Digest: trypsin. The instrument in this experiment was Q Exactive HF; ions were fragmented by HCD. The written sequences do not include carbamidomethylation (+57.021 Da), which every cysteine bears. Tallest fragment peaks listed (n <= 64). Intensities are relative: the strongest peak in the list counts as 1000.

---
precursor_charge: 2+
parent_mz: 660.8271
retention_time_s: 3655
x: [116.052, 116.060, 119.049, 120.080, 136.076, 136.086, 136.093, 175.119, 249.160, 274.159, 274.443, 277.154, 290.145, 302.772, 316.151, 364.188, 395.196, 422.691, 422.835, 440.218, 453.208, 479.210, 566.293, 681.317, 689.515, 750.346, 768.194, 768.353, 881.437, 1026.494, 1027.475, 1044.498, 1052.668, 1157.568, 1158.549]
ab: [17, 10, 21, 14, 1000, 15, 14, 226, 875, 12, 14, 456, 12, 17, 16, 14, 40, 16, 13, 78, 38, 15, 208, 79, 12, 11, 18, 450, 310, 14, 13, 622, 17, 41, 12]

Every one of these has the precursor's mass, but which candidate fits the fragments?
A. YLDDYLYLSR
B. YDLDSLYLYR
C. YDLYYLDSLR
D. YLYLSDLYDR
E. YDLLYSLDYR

Option D. Count of matched b and y ions: 4 for A, 2 for B, 2 for C, 10 for D and 4 for E.

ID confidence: high, 99%
Identified fragments:
- 136.08: Y immonium
- 175.12: y1
- 249.16: a2
- 277.15: b2
- 290.15: y2
- 316.15: internal LSD
- 364.19: internal YLS
- 440.22: b3
- 453.21: y3
- 479.21: internal YLSD
- 566.29: y4
- 681.32: y5
- 750.35: y6-18
- 768.35: y6
- 881.44: y7
- 1026.49: y8-18
- 1027.48: y8-17
- 1044.50: y8